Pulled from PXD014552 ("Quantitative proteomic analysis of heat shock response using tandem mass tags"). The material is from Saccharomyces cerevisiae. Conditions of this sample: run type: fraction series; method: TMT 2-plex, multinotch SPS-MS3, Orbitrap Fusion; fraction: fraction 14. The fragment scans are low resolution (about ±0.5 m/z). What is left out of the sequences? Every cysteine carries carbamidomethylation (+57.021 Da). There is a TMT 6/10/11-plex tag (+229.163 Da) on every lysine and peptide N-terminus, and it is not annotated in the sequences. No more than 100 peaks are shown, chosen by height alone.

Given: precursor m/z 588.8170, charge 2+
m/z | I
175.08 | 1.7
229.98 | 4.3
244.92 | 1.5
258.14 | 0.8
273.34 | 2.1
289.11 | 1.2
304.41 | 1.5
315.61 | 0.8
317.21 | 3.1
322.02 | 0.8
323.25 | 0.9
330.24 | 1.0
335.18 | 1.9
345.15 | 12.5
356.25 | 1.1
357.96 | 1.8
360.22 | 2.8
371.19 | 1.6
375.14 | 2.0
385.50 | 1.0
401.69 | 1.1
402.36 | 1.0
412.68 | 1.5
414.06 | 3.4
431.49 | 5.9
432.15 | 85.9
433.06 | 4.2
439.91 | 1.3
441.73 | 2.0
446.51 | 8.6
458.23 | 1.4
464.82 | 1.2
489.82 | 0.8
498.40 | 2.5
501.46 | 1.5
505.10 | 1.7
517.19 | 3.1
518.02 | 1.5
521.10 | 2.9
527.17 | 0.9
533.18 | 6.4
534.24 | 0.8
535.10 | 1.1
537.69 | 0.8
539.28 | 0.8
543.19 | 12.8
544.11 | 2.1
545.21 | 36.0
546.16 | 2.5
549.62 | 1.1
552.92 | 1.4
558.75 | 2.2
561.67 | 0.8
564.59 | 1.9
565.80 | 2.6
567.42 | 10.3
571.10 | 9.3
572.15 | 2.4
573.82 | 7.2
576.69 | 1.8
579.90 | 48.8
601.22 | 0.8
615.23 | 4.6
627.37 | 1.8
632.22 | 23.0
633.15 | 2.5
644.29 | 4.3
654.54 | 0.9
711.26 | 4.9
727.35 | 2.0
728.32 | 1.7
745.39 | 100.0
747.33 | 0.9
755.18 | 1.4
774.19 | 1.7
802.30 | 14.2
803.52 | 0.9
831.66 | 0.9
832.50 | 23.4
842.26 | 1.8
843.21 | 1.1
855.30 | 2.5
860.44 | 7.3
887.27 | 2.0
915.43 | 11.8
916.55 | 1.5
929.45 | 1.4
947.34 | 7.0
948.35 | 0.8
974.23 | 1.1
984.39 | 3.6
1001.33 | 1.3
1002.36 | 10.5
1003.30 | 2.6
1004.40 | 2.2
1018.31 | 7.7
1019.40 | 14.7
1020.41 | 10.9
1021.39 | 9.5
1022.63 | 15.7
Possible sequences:
1) SDIPCLSR 0.99
Modifications: only the fixed ones; Chemical formula: C46[13C]4H86N13[15N]O16S; Theoretical neutral mass: 1175.6171 Da; Mass error: +2.0 ppm; Intensity explained: 58%; Source protein: Exosome complex exonuclease DIS3 (DIS3, Q08162); Residues: 43-50; Measured neutral mass: 1175.619 Da
Annotated peaks:
375.14  y3
632.22  y5
745.39  y6
860.44  y7
317.21  b1
432.15  b2
545.21  b3
802.30  b5
915.43  b6
1002.36  b7
615.23  y5-NH3
727.35  y6-H2O
414.06  b2-H2O
984.39  b7-H2O
579.90  p-H2O 2+
433.06  b2 13C
546.16  b3 13C
633.15  y5 13C
916.55  b6 13C
1003.30  b7 13C